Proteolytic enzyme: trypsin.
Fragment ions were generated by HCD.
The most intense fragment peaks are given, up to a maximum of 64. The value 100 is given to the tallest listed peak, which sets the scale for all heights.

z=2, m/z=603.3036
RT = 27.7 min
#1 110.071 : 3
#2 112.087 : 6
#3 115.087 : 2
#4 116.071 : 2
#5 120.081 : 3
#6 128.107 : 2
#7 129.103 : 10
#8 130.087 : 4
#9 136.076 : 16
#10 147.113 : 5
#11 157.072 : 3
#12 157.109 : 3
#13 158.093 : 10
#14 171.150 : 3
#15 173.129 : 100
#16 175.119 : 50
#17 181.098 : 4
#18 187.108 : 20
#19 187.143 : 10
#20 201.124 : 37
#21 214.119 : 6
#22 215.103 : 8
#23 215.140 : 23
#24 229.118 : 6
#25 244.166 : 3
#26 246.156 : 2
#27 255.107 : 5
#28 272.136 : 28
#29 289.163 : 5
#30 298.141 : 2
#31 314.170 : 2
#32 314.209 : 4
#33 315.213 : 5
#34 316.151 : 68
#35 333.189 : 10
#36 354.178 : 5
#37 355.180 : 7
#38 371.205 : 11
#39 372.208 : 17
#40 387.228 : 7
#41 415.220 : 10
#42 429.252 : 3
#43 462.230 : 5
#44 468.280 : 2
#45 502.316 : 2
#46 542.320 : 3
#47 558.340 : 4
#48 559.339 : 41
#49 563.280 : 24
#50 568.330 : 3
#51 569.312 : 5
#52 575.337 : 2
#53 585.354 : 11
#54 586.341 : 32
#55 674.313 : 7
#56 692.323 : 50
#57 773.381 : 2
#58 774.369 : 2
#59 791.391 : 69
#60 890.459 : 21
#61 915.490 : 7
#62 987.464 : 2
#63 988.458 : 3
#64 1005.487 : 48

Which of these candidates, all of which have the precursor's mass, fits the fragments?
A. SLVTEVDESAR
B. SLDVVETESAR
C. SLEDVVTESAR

B, SLDVVETESAR. Count the b and y ions that match: 6 for A, 12 for B and 7 for C.

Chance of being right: 99%
Labelled peaks:
a2+: 173.129
y7+: 791.391
b3+: 316.151
y6+: 692.323
y1+: 175.119
y9+: 1005.487
b2+: 201.124
y5+: 563.280
y8+: 890.459
int DV-CO: 187.108
y1-NH3+: 158.093
b4+: 415.220
y3+: 333.189
int DV: 215.103
a4+: 387.228
y6-H2O+: 674.313
int LD: 229.118
R-NH3 immonium: 112.087
y4+: 462.230
y9-NH3+: 988.458
y1-H2O+: 157.109
y7-H2O+: 773.381
y7-NH3+: 774.369
y2+: 246.156
b3-H2O+: 298.141
int DVV: 314.170